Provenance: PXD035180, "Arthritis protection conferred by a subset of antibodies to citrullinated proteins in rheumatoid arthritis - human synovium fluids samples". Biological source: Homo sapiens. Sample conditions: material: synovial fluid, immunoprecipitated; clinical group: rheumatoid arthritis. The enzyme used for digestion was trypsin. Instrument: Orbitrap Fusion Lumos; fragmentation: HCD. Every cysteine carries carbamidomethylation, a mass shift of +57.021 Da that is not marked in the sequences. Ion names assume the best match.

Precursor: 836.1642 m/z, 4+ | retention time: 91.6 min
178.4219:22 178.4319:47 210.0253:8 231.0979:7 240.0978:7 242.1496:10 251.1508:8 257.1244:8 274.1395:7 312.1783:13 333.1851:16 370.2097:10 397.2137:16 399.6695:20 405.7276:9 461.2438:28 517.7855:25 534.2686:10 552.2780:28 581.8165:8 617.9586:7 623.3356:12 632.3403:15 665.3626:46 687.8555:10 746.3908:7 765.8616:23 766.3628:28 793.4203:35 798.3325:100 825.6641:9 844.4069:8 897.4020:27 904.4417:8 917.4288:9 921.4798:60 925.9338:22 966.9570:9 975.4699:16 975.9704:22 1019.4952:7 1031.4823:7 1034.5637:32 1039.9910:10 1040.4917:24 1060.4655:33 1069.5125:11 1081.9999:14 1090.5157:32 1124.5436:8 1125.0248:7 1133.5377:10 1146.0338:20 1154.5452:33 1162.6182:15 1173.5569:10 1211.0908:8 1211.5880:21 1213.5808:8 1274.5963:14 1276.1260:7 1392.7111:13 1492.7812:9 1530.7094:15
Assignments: 312.1783 = y2 +HR, 798.3325 = y6, 399.6695 = y6²⁺, 897.4020 = y7 +V, 1060.4655 = y8 +Y, 1173.5569 = y9 +L, 1274.5963 = y10 +T, 1530.7094 = y13 +GAQ, 765.8616 = y13²⁺, 844.4069 = y14²⁺ +R[Deamidated], 925.9338 = y15²⁺ +Y, 975.4699 = y16²⁺ +V, 1039.9910 = y17²⁺ +E, 1090.5157 = y18²⁺ +T, 1154.5452 = y19²⁺ +Q, 1211.0908 = y20²⁺ +L, 251.1508 = b2 +HL, 552.2780 = b5 +DSV, 665.3626 = b6 +L, 333.1851 = b6²⁺, 793.4203 = b7 +Q, 397.2137 = b7²⁺, 921.4798 = b8 +Q, 461.2438 = b8²⁺, 1034.5637 = b9 +L, 517.7855 = b9²⁺, 1162.6182 = b10 +Q, 581.8165 = b10²⁺, 632.3403 = b11²⁺ +T, 1392.7111 = b12 +E, 746.3908 = b13²⁺ +V, 917.4288 = y15-NH3²⁺, 966.9570 = y16-NH3²⁺, 1031.4823 = y17-NH3²⁺, 1081.9999 = y18-NH3²⁺, 1146.0338 = y19-NH3²⁺, 534.2686 = b5-H2O, 623.3356 = b11-H2O²⁺, 687.8555 = b12-H2O²⁺, 231.0979 = int TE, 242.1496 = int LQ, 257.1244 = int QQ, 370.2097 = int LQQ, 766.3628 = y13²⁺ 13C, 975.9704 = y16²⁺ 13C, 1040.4917 = y17²⁺ 13C, 1211.5880 = y20²⁺ 13C
Leading candidate: HLDSVLQQLQTEVYR[Deamidated]GAQTLYVPNCDHR (good, 90%)
Formula: C144H225N43O47S
Intensity explained: 84%
Backbone bonds with an ion: 18 of 27
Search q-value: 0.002
Organism: Homo sapiens
Observed mass: 3340.628 Da